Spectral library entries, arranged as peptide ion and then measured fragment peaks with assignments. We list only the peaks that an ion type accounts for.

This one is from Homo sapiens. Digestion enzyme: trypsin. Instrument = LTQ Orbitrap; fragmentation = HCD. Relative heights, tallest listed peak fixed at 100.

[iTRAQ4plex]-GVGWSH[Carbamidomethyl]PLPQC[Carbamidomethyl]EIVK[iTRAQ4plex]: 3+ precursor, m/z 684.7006
110.071 / 61 = imm H
145.108 / 27 = tag ion
174.134 / 12 = a1
202.128 / 20 = b1
291.214 / 100 = y1
301.197 / 22 = b2
358.219 / 42 = b3
390.281 / 65 = y2
404.203 / 22 = b6-18^2+
413.209 / 90 = b6^2+
461.734 / 12 = b7^2+
503.366 / 31 = y3
509.278 / 12 = y7^2+
516.302 / 42 = a4
518.276 / 25 = b8^2+
544.299 / 31 = b4
603.332 / 15 = a5
613.319 / 86 = b5-18
631.330 / 66 = b5
P(correct): 90%